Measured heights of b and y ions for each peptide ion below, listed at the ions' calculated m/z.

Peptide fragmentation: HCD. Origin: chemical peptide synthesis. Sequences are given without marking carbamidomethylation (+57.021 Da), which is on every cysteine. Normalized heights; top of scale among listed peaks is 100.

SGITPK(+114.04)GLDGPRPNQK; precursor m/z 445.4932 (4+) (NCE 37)
145.061 28 b2
147.113 40 y1
195.111 5 y3++
258.145 56 b3
275.171 5 y2
359.193 33 b4
398.725 100 y7++
456.245 24 b5
464.253 5 b13+++
474.260 36 y12+++
486.267 22 y4
507.943 3 y13+++
512.780 5 y9++
541.291 57 y10++
642.368 9 y5
647.349 8 b12++
662.360 19 y11++
710.886 27 y12++
739.421 13 y6
761.410 6 y13++
796.442 68 y7
911.469 33 y8
1024.553 4 y9
1081.575 32 y10
1323.713 3 y11

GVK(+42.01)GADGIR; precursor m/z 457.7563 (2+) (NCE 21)
157.097 11 b2
175.119 3 y1
228.134 1 b5++
327.203 36 b3
345.224 5 y3
370.701 1 b8++
379.711 100 y7++
384.224 2 b4
429.246 4 y8++
455.261 3 b5
460.251 6 y4
531.289 7 y5
570.288 2 b6
588.310 78 y6
740.394 2 b8
758.416 36 y7

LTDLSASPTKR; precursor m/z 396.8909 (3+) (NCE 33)
175.119 40 y1
215.139 9 b2
251.161 14 y4++
294.677 12 y5++
303.214 8 y2
330.166 5 b3
330.195 2 y6++
373.711 16 y7++
404.262 8 y3
430.253 15 y8++
443.250 3 b4
487.767 5 y9++
501.314 51 y4
588.346 54 y5
659.383 52 y6
746.416 100 y7
859.500 13 y8
974.527 2 y9

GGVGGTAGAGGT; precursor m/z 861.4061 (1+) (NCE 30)
177.087 5 y2
214.119 13 b3
234.108 10 y3
271.140 18 b4
305.146 13 y4
328.162 13 b5
362.167 49 y5
429.209 28 b6
433.204 100 y6
500.246 46 b7
534.252 36 y7
557.268 33 b8
591.273 15 y8
628.305 69 b9
648.295 51 y9
685.326 28 b10
742.348 26 b11
747.363 13 y10

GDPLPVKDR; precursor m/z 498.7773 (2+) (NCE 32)
173.056 3 b2
175.119 7 y1
270.108 21 b3
307.685 30 y5++
364.227 3 y6++
383.193 3 b4
412.753 23 y7++
418.241 3 y3
517.309 3 y4
614.362 100 y5
727.446 5 y6
824.499 6 y7

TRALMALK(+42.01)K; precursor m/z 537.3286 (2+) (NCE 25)
147.113 60 y1
258.156 7 b2
317.218 57 y2
430.302 14 y3
442.277 3 b4
464.276 24 b8++
501.340 10 y4
573.318 16 b5
632.380 6 y5
644.355 23 b6
757.439 75 b7
816.501 25 y7
927.544 100 b8

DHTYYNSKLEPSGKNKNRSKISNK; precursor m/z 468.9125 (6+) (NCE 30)
147.113 15 y1
253.093 48 b2
348.188 10 y3
354.141 33 b3
396.898 8 y10+++
458.604 41 y12+++
473.775 8 y8++
487.615 52 y13+++
517.204 48 b4
519.966 100 y14+++
537.823 9 y9++
561.764 9 b9++
594.844 19 y10++
600.674 17 y16+++
626.286 19 b10++
643.373 15 y17+++
672.383 15 y18+++
680.267 13 b5
687.402 7 y12++
730.918 16 y13++
779.445 22 y14++
794.310 7 b6
843.966 6 y15++

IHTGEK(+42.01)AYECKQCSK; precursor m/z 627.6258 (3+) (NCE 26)
147.113 1 y1
234.145 1 y2
251.150 29 b2
352.198 5 b3
394.175 2 y3
405.683 4 y6++
522.234 2 y4
551.736 3 y8++
587.255 1 y9++
616.274 2 b10++
650.329 2 y5
672.308 4 y10++
708.367 1 b6
736.829 2 y11++
765.340 18 y12++
779.405 4 b7
810.360 5 y6
815.864 100 y13++
884.393 4 y14++
939.402 4 y7
942.468 1 b8
1102.466 4 y8
1173.503 3 y9

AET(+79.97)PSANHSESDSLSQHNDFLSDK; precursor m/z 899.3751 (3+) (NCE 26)
147.113 17 y1
201.087 7 b2
349.172 14 y3
382.101 36 b3
488.230 18 y8++
595.775 19 y10++
609.324 17 y5
695.833 36 y12++
796.863 11 y14++
838.394 19 y7
861.384 28 y15++
904.900 15 y16++
973.430 28 y17++
975.453 24 y8
1030.451 21 y18++
1044.401 12 b19++
1065.970 17 y19++
1103.512 11 y9
1158.012 100 y21++
1174.477 10 b21++
1190.544 22 y10